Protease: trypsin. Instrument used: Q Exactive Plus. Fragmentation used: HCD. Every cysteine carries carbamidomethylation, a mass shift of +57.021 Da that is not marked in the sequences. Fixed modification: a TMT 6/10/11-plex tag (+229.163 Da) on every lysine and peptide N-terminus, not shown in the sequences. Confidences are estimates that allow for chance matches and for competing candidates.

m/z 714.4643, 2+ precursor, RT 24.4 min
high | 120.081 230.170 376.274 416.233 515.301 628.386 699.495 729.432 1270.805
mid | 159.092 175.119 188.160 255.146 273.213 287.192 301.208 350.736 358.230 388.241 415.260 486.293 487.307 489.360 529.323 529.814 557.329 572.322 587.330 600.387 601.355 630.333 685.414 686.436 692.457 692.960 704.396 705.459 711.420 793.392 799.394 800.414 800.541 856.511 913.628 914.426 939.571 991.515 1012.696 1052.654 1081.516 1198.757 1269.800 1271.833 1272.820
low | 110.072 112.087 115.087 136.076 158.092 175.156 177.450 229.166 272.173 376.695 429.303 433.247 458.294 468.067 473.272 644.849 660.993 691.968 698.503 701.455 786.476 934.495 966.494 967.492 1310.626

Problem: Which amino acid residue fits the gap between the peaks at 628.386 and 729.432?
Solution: Gap: 101.046 | Match: threonine (T) | Residue mass: 101.048

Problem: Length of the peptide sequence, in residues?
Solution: Number of residues: 9.

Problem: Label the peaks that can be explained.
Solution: y1 +K = 376.274; y2 +I = 489.360; y4 +PL = 699.495; y5 +T = 800.541; y6 +L = 913.628; y7 +V = 1012.696; b1 +G = 287.192; b2 +E = 416.233; b3 +V = 515.301; b4 +L = 628.386; b5 +T = 729.432; b7 +PL = 939.571; b8 +I = 1052.654; b5-H2O = 711.420; a2 = 388.241; a3 = 487.307; a4 = 600.387; precursor-H2O++ = 705.459; whole tag = 230.170

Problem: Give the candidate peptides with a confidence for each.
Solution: {"GEVLTPLIK": "99%"}

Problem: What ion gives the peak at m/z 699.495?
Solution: The ion observed at m/z 699.495 is y4. It represents the last 4 residues (PLIK), charge 1+.

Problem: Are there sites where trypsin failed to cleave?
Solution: There are none.

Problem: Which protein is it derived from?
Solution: 3-methylmercaptopropionyl-CoA dehydrogenase (D0Y83_02900, A0A5P6N8N2), residues 387 to 395 (not unique: other genes encoding it, 1).

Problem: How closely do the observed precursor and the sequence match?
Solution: The mass error is -1.7 ppm, as the calculated m/z is 714.4655.